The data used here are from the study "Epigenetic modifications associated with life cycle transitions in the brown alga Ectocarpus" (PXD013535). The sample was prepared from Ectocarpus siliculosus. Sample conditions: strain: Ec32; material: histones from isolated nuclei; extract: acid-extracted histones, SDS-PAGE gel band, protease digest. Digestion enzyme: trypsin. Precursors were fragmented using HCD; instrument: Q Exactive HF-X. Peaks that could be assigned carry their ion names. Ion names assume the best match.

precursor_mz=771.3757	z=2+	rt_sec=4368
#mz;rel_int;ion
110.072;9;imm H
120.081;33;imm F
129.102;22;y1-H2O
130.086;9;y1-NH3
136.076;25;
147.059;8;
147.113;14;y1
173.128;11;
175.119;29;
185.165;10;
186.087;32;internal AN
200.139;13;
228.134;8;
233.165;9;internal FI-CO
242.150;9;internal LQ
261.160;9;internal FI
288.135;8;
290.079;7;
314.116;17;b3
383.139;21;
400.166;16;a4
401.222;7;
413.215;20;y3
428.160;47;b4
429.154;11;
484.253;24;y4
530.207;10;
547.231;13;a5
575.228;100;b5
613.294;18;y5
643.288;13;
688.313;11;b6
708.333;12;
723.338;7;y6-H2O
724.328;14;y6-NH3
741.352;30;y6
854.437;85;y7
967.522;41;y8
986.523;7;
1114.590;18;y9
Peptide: [-17.0265]-QMANFILQEAHEK
Assignment confidence: secure
Competing matches: none
Modifications: cyclisation to pyroglutamate on the N-terminus
Chemical formula: C68H104N18O21S
Theoretical neutral mass: 1540.7344 Da
Bonds covered: 9 of 12
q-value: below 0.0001
Protein match: Uncharacterized protein (Esi_0062_0090, D8LR53)
Residues: 11-23
Species: Ectocarpus siliculosus
Neutral mass: 1540.737 Da
Order not fixed by the main ion series: Q1-A3, H11-E12